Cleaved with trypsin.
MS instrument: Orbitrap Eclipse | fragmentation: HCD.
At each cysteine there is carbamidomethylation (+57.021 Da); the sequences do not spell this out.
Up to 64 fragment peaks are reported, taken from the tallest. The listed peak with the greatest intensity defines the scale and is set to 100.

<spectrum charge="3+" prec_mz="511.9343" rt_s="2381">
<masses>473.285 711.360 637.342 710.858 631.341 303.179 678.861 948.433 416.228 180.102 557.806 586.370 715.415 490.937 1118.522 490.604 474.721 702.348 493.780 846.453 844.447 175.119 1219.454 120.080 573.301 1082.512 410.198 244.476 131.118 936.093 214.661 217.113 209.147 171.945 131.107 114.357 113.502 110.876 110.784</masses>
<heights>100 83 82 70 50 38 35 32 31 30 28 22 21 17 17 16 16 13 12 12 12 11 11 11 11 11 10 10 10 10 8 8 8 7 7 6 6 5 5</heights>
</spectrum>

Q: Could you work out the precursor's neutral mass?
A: 1532.781 Da, i.e. (m/z − 1.00728) × 3.

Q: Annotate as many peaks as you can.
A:
| m/z | ion |
|---|---|
| 175.12 | y1 |
| 303.18 | y3 |
| 410.20 | b6 2+ |
| 473.29 | y5 |
| 474.72 | b7 2+ |
| 490.60 | p-CH4SO 3+ |
| 490.94 | p-CH4SO 3+ 13C |
| 586.37 | y6 |
| 637.34 | y11 2+ |
| 678.86 | y12-CH4SO 2+ |
| 702.35 | y12-NH3 2+ |
| 710.86 | y12 2+ |
| 711.36 | y12 2+ 13C |
| 715.42 | y7 |
| 844.45 | y8 |
| 948.43 | b7 |

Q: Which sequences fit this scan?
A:
* IM[Oxidation]CRLEELGLAGR (0.99)

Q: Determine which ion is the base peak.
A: The peak at m/z 473.285 comes from y5, that is, the last 5 residues (GLAGR), charge 1+.

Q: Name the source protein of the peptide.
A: Protein deacetylase HDAC6 (HDAC6, Q9UBN7), residues 510 to 522.

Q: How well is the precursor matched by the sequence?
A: The m/z calculates to 511.9340, so the error is +0.5 ppm.